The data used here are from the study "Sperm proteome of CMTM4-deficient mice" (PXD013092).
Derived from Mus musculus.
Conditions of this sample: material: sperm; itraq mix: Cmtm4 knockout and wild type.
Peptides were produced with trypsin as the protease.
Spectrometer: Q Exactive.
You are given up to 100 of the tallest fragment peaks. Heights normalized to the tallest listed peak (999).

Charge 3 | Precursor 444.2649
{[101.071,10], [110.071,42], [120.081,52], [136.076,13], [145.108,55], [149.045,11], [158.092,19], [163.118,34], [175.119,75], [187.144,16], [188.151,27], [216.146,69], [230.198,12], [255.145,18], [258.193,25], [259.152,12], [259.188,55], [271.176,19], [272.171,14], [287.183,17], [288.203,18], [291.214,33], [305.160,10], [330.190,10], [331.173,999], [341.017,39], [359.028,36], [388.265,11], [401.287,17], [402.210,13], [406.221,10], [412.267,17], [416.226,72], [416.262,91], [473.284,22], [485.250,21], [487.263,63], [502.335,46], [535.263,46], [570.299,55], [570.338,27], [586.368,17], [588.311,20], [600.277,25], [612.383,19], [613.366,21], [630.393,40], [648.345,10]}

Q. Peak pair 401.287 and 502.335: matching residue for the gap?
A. The peaks are 101.048 apart, matching threonine (T) with residue mass 101.048.

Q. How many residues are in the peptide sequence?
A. A total of 11 residues.

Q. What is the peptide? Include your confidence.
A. (+144.10)-AAEATLQTLLR
Probability: 0.99

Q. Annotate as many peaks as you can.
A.
175.12: y1
288.20: y2
401.29: y3
502.34: y4
630.39: y5
216.15: b1
287.18: b2
416.23: b3
487.26: b4
588.31: b5
158.09: y1-NH3
271.18: y2-NH3
612.38: y5-H2O
613.37: y5-NH3
570.30: b5-H2O
188.15: a1
259.19: a2
101.07: Imm-Q
145.11: whole tag

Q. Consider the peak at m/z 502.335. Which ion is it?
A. m/z 502.335 is labelled y4, which refers to the last 4 residues (TLLR), charge 1+.

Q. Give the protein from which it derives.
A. Maestro heat-like repeat-containing protein family member 2B (Mroh2b, Q7M6Y6), residues 1562 to 1572.